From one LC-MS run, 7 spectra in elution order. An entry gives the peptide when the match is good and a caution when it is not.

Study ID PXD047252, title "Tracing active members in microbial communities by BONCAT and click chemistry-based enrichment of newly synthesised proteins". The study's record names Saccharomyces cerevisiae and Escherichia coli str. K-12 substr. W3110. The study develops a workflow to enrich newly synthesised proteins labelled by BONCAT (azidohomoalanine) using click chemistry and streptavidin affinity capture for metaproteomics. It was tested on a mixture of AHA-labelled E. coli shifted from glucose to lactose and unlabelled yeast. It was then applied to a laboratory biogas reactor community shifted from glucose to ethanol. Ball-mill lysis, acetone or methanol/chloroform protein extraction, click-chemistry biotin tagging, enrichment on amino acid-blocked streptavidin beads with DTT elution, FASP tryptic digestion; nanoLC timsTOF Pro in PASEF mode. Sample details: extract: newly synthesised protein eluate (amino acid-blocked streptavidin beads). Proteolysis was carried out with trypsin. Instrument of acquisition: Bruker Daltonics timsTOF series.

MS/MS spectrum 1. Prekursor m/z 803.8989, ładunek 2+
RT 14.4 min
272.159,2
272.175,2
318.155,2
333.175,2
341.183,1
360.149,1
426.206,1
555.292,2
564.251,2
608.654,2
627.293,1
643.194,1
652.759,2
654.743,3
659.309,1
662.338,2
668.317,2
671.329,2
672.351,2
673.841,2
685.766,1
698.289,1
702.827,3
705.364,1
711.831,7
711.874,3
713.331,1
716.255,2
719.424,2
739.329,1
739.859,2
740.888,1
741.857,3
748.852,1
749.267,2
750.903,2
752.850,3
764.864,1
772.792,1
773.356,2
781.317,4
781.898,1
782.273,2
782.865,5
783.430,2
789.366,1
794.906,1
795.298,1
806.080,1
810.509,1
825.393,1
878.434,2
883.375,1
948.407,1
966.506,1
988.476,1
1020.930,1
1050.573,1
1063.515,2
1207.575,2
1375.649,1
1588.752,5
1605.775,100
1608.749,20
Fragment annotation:
mz,ion
333.18,y3 +GEK
564.25,y6 +SSG
1063.52,y10
1207.58,y12 +GS
668.32,y13^2 +Q
711.83,y14^2 +S
272.16,b3 +LAS
988.48,y9-18
659.31,y13-18^2
702.83,y14-18^2
First choice: LASQGSGKWQSSGGEK [probable, 90%]
Mods: none
Source protein: Biosynthetic arginine decarboxylase (speA, Q8XCX9)
Organism: Escherichia coli
Neutral mass: 1605.783 Da
Stretches of unproven order: L1-A2, G5-S6, G7-Q10, S11-G13, G14-K16

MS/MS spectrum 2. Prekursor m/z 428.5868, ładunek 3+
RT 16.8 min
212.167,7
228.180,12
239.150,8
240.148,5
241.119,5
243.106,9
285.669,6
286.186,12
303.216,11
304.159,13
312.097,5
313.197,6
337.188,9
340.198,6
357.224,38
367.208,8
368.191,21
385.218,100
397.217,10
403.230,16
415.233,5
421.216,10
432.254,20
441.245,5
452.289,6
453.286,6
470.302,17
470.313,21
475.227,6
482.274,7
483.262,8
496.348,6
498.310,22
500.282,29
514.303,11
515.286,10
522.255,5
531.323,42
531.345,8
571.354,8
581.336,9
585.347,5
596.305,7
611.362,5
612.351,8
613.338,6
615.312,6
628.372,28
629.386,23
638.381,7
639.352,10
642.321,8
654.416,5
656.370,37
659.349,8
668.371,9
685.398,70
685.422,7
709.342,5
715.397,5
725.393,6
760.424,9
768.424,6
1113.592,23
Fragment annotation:
mz,ion
303.22,y2 +RK
432.25,y3 +E
531.32,y4 +V
628.37,y5 +P
685.40,y6 +G
385.22,b3 +RVE
656.37,b6 +ITG
286.19,y2-17
415.23,y3-17
514.30,y4-17
668.37,y6-17
768.42,y7-18
239.15,b2-17
367.21,b3-18
368.19,b3-17
581.34,b5-18
639.35,b6-17
228.18,a2
357.22,a3
482.27,int PVER
First choice: RVEITGPVERK [secure, 99%]
Mods: none
Source protein: Malate synthase A (aceB, P08997)
Organism: Escherichia coli
Neutral mass: 1282.739 Da
Stretches of unproven order: R1-E3, I4-T5, R10-K11

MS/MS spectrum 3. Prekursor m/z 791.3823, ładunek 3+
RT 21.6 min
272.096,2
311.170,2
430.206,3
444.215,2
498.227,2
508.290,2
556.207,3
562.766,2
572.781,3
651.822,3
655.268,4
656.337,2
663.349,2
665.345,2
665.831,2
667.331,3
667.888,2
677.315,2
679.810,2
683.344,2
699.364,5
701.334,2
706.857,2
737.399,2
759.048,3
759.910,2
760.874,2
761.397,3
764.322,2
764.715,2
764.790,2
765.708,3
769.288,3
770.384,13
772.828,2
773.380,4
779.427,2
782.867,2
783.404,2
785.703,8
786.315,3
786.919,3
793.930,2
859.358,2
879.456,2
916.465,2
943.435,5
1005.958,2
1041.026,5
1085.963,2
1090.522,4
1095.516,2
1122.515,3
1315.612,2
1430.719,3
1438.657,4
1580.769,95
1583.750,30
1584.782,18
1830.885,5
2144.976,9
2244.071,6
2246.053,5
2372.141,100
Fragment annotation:
mz,ion
701.33,y5
943.44,y8 +GNA
2144.98,y19
2244.07,y20 +V
1122.52,y20^2
430.21,b7^2
665.83,b12^2
706.86,b13-17^2
1583.75,b15-17
1090.52,b20-18^2
785.70,precursor-17^3
2372.14,precursor
First choice: KVEADC[Carbamidomethyl]RATLGEVGNAEHM[Oxidation]LR [probable, 90%]
Mods: carbamidomethylation on C6 and oxidation on M19
Source protein: Large ribosomal subunit protein uL2 (rplB, P60424)
Organism: Escherichia coli
Neutral mass: 2371.125 Da
Stretches of unproven order: E3-R7, A8-E12, G14-A16, E17-R21

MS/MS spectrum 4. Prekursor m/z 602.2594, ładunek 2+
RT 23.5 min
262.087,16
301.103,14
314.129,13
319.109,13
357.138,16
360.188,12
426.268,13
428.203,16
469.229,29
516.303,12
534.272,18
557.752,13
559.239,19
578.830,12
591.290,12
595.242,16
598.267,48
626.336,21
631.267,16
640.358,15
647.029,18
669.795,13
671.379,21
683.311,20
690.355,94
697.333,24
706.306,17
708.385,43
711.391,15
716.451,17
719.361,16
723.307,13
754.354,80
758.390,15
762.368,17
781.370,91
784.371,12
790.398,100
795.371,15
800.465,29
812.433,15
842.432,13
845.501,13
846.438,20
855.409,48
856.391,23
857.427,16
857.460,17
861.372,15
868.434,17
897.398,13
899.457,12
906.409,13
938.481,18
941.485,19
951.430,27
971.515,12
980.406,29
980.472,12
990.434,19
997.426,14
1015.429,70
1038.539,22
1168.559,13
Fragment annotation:
mz,ion
469.23,y3 +M[Oxidation]FR
598.27,y4 +E
697.33,y5 +V
754.35,y6 +G
855.41,y7 +T
428.20,y7^2
1015.43,y8 +C[Carbamidomethyl]
690.36,y6-64
951.43,y8-64
997.43,y8-18
319.11,int C[Carbamidomethyl]TG
First choice: STC[Carbamidomethyl]TGVEM[Oxidation]FR [secure, 99%]
Mods: carbamidomethylation on C3 and oxidation on M8
Source protein: Elongation factor Tu (tufA, P0A6N3)
Organism: Escherichia coli
Neutral mass: 1202.504 Da
Stretches of unproven order: S1-T2, M8-R10

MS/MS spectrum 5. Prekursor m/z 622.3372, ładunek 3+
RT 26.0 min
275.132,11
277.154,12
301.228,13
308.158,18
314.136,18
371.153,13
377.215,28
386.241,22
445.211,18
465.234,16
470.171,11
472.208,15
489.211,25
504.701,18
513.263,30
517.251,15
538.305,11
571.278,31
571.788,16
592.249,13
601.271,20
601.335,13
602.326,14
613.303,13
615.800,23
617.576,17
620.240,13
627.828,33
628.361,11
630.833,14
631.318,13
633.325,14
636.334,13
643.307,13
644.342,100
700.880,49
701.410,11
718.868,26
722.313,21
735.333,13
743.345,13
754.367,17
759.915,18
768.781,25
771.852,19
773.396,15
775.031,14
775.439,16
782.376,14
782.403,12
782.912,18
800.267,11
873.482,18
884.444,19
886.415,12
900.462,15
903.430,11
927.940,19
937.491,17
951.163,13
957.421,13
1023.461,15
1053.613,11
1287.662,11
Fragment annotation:
mz,ion
538.31,y9^2
1287.66,y11 +PD
644.34,y11^2
700.88,y12^2 +L
782.40,y13^2 +Y
465.23,b4
386.24,y3-18
628.36,y5-18
First choice: STLYLPDTAKEELEKK [probable, 90%]
Mods: none
Source protein: Galactofuranose-binding protein YtfQ (ytfQ, P39325)
Organism: Escherichia coli
Neutral mass: 1863.990 Da
Stretches of unproven order: S1-L3, P6-D7, T8-K16

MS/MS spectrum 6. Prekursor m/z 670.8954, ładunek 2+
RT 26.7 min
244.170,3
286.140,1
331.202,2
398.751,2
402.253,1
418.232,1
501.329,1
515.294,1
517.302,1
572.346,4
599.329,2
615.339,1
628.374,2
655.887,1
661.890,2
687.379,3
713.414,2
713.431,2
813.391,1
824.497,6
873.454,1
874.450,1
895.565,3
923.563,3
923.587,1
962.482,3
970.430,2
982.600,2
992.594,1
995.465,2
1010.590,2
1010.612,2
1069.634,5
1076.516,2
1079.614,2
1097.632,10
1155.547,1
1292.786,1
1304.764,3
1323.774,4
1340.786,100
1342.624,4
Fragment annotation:
mz,ion
244.17,y2 +PK
331.20,y3 +S
418.23,y4 +S
517.30,y5 +V
713.41,y7 +PV
982.60,y9 +RI
515.29,b5
628.37,b6 +I
824.50,b8 +PV
923.56,b9 +V
1010.59,b10 +S
1097.63,b11 +S
599.33,y6-17
992.59,b10-18
1079.61,b11-18
895.57,a9
1069.63,a11
661.89,precursor-18^2
1340.79,precursor
First choice: SASIRIPVVSSPK [secure, 98%]
Mods: none
Source protein: Glutamine synthetase (glnA, P0A9C7)
Organism: Escherichia coli
Neutral mass: 1339.776 Da
Stretches of unproven order: S1-I4, P7-V8, P12-K13

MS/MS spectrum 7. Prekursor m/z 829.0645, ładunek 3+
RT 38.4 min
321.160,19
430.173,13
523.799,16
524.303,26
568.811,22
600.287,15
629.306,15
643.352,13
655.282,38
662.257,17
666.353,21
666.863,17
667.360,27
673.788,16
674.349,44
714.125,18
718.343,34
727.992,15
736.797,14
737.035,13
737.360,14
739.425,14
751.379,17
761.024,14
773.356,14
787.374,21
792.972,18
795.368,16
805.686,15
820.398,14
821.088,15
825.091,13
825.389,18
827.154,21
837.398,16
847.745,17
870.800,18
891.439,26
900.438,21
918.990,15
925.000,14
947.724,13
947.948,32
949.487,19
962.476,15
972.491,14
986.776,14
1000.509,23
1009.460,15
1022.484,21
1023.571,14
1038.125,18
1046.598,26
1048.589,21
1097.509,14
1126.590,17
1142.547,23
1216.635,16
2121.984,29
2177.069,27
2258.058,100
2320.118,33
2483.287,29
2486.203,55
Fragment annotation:
mz,ion
1046.60,y9
523.80,y9^2
674.35,y12^2 +PGM[Oxidation]
1022.48,y18^2
2258.06,y20 +VD
1009.46,b9
First choice: NIVDGNHQMEPGM[Oxidation]PESFNVLLK [uncertain, 55%]
Neutral mass: 2484.172 Da